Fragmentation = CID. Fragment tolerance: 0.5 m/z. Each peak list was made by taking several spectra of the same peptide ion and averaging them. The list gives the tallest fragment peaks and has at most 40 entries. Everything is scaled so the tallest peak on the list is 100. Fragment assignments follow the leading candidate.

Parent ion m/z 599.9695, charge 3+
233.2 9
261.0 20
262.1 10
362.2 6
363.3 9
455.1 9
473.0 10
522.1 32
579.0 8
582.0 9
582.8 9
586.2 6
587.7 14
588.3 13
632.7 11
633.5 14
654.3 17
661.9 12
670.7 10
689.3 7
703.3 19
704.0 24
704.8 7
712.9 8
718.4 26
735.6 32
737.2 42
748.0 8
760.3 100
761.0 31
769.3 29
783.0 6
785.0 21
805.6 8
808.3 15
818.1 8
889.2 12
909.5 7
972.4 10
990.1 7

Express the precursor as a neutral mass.
The neutral mass is 1796.887 Da, from (m/z − 1.00728) × 3.

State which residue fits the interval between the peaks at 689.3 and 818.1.
Difference 128.8, in line with glutamate (E) (residue mass 129.0).

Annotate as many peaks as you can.
  760.3 y14-H2O^2 or b14-H2O^2
  737.2 y6
  522.1 b10-H2O^2
  769.3 y14^2 or b14^2
  718.4 b13^2
  261.0 b2
  654.3 y12-H2O^2
  808.3 y7
  588.3 b11^2
  889.2 b8
  661.9 b12^2
  473.0 b4
  972.4 b9-H2O
  455.1 y8^2 or b4-H2O
  363.3 y3
  818.1 b7
  712.9 y13^2
  689.3 b6
  909.5 y8

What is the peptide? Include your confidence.
FLIVTDEATANM(ox)LTDK, 0.99

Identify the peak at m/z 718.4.
For m/z 718.4, the assignment is b13^2: the first 13 residues (FLIVTDEATANML), charge 2+.